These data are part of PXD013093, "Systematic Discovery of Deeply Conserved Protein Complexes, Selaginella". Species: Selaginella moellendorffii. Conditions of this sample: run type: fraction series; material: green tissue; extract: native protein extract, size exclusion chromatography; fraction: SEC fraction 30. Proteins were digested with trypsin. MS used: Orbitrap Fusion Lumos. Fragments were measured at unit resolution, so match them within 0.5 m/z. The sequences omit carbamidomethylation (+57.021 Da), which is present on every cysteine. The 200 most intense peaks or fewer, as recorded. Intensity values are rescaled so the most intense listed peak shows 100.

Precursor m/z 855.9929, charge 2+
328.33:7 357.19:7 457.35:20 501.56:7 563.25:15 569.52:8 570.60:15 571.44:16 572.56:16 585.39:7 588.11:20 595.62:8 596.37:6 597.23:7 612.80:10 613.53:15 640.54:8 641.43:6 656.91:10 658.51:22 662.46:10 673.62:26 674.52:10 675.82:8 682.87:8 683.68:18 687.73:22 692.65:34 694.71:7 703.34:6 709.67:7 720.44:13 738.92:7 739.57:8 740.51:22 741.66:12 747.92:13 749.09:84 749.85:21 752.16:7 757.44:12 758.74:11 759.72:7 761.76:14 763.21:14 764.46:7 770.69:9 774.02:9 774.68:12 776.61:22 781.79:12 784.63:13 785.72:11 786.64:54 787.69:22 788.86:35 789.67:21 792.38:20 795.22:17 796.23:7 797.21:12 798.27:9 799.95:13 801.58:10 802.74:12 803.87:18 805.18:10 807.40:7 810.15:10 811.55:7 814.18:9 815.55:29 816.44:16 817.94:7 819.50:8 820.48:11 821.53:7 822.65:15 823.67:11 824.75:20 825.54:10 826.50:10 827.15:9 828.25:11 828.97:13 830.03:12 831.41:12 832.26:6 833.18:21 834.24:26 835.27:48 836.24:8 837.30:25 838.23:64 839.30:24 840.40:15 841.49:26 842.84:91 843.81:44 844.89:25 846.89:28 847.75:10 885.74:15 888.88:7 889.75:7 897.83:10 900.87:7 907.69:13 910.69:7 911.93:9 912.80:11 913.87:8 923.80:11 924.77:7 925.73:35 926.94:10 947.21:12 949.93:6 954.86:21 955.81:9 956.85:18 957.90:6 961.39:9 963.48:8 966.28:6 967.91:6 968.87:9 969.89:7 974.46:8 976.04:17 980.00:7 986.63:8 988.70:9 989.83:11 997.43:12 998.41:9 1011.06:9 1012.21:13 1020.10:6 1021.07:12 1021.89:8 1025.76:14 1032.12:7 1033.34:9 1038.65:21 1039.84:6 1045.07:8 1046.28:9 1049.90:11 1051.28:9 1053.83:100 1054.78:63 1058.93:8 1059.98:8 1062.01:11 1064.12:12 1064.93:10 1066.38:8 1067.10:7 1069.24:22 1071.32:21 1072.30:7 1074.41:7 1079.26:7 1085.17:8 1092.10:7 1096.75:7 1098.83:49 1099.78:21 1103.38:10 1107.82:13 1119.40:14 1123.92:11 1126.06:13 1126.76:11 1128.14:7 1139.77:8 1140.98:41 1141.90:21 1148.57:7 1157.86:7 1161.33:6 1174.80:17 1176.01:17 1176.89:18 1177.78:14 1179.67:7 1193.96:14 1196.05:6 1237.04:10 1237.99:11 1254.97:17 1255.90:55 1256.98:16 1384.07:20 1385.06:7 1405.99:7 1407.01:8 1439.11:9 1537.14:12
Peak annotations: 572.56 = y_5; 673.62 = y_6; 786.64 = y_7; 885.74 = y_8; 956.85 = y_9; 1053.83 = y_10; 1140.98 = y_11; 1255.90 = y_12; 692.65 = y_13²⁺; 749.09 = y_14²⁺; 328.33 = b_3; 571.44 = b_5; 658.51 = b_6; 925.73 = b_9; 1139.77 = b_11; 640.54 = b_6-H2O; 907.69 = b_9-H2O; 674.52 = y_6 iso1; 787.69 = y_7 iso1; 957.90 = y_9 iso1; 1054.78 = y_10 iso1; 1141.90 = y_11 iso1; 1256.98 = y_12 iso1
Hits: {"TIIQDSPAVLTNALVR": "confident"}
PTMs: none | Elemental formula: C75H131N21O24 | Theoretical neutral mass: 1709.9676 Da | Precursor mass error: +2.1 ppm | Explained intensity: 23% | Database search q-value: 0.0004 | From protein: FAD-binding PCMH-type domain-containing protein (SELMODRAFT_87668, D8R8V4) | Residues: 427-442 | Organism: Selaginella moellendorffii | Neutral mass: 1709.971 Da